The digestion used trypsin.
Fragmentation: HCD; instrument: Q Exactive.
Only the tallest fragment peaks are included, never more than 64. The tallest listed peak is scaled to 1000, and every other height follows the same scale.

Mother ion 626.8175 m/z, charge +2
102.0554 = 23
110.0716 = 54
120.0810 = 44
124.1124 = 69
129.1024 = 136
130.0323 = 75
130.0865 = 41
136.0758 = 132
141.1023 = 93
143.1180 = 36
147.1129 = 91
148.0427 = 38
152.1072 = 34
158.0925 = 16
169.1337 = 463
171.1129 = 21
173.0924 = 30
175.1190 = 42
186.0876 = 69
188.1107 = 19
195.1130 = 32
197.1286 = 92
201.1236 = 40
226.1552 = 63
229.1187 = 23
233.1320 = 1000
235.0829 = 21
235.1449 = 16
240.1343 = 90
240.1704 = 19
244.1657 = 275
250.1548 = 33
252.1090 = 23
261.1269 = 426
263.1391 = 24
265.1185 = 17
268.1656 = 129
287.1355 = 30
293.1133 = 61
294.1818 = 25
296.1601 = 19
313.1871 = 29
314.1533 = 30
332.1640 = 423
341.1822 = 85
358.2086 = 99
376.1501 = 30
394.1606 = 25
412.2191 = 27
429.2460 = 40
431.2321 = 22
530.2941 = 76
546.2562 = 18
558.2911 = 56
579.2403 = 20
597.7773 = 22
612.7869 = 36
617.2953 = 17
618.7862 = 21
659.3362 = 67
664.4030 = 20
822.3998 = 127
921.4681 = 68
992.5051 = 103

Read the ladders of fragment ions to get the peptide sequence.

The neutral mass of the precursor (m/z 626.8175, 2+) is 1251.620 Da.

y ladder as read from the C-terminus, with water plus a proton (19.018) as the base:
y1 147.1129: +128.0951 = K
y2 244.1657: +97.0528 = P
y3 358.2086: +114.0429 = N
y4 429.2460: +71.0374 = A
y5 530.2941: +101.0481 = T
y6 659.3362: +129.0421 = E
y7 822.3998: +163.0636 = Y
y8 921.4681: +99.0683 = V
y9 992.5051: +71.0370 = A
MH+ minus the last y ion: 260.12 = a gap, perhaps L/I + M(+15.99), or P + Y

b fragments, read from the N-terminus, starting with one proton (1.007):
b2 261.1269: +260.1196 = a gap, perhaps L/I + M(+15.99), or P + Y
b3 332.1640: +71.0371 = A
b4 431.2321: +99.0681 = V

Sequence with mass gaps: {260.1196}AVYETANPK.

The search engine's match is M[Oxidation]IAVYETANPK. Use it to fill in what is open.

- M[Oxidation]I: calculated 260.119, observed 260.1196
Its calculated mass is 1251.617 Da, and the precursor gives 1251.620.

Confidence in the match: 99%
Annotated peaks:
a2	233.1320
b2	261.1269
b3	332.1640
y2	244.1657
y1-H2O	129.1024
immonium Y	136.0758
b3-CH4SO	268.1656
y7	822.3998
y9	992.5051
y3	358.2086
b2-CH4SO	197.1286
y1	147.1129
y3-NH3	341.1822
y5	530.2941
int(AN)	186.0876
y8	921.4681
y6	659.3362
y2-H2O	226.1552
int(YE)	293.1133
y1-NH3	130.0865
y4	429.2460
int(AV-CO)	143.1180
int(TAN)	287.1355
b3-H2O	314.1533
int(YET-H2O)	376.1501
int(TA)	173.0924
y4-NH3	412.2191
int(YET)	394.1606
int(VY)	263.1391
immonium E	102.0554
b4	431.2321
int(AV)	171.1129
int(YE-CO)	265.1185
int(AN-CO)	158.0925
int(VY-CO)	235.1449